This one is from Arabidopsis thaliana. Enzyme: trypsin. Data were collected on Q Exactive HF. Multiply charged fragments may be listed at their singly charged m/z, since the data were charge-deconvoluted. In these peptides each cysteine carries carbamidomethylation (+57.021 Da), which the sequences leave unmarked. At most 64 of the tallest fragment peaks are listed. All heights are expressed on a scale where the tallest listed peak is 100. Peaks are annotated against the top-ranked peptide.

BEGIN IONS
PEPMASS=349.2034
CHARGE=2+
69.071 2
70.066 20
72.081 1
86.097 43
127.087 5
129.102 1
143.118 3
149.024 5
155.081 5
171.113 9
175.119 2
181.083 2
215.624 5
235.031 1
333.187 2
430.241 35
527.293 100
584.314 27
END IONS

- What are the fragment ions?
  m/z 175.12: y1
m/z 333.19: y3
m/z 430.24: y4
m/z 215.62: y4^2
m/z 527.29: y5
m/z 584.31: y6
m/z 171.11: b2
m/z 143.12: a2
m/z 127.09: int. GP-CO
m/z 155.08: int. GP
m/z 70.07: Imm-P
m/z 86.10: Imm-L/I

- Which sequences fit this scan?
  {"IGPPSAR": 0.99}

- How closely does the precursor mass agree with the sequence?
  The calculated value is m/z 349.2032, and the resulting error is +0.5 ppm.

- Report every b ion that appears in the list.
  b2.